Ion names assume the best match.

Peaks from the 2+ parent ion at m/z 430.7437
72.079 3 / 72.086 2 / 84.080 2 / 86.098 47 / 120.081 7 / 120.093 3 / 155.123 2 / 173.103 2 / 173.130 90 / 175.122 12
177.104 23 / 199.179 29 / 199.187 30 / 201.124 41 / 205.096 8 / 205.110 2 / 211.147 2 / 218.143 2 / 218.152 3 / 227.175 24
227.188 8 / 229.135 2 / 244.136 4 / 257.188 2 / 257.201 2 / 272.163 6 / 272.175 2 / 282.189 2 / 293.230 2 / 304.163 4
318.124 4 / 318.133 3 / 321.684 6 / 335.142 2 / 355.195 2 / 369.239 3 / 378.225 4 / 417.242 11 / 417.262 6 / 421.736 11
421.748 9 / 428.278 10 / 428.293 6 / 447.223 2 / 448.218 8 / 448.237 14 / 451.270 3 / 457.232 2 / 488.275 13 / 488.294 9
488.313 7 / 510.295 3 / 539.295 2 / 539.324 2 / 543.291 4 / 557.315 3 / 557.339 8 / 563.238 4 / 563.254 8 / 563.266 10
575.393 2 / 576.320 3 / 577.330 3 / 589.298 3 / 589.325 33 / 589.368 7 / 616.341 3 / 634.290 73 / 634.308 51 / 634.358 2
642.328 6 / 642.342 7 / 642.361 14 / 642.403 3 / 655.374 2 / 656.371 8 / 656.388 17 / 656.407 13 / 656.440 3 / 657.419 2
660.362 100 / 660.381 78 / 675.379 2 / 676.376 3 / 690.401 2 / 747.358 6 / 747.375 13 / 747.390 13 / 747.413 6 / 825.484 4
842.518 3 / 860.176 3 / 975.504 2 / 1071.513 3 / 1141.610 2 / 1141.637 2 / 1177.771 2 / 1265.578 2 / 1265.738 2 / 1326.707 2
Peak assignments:
ion	m/z
imm L/I	86.098
a(2)	173.130
y(1)	175.122
b(2)	201.124
b(3)	272.163
y(2)	304.163
y(6)-H2O²⁺	321.684
b(4)-H2O	355.195
y(7)-H2O²⁺	378.225
y(3)	417.242
precursor-H2O²⁺	421.736
y(4)	488.275
b(6)-H2O	539.324
b(6)	557.339
y(5)	589.325
y(6)-H2O	642.361
y(6)	660.362
Peptide candidates: {"SLATALER": "99%"}
Calculated mass: 859.4763 Da; Explained intensity: 38%; Precursor neutral mass: 859.473 Da; Residues the ladder does not order: S1-L2

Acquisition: The sample material stems from Streptomyces globisporus. Streptomyces isolates from the rhizosphere of wild medicinal plants are screened for novel bioactive compounds, with shotgun proteomics used to support discovery and characterization. Isolates were grown in ISP-4 broth for three days and their intracellular proteins were profiled. The sample: material: mycelium; setting: rhizosphere isolate of wild medicinal plants; medium: ISP-4 broth; time: 3 days growth; extract: intracellular proteins, tryptic digest. The sample was digested using trypsin. Acquired on TripleTOF 5600.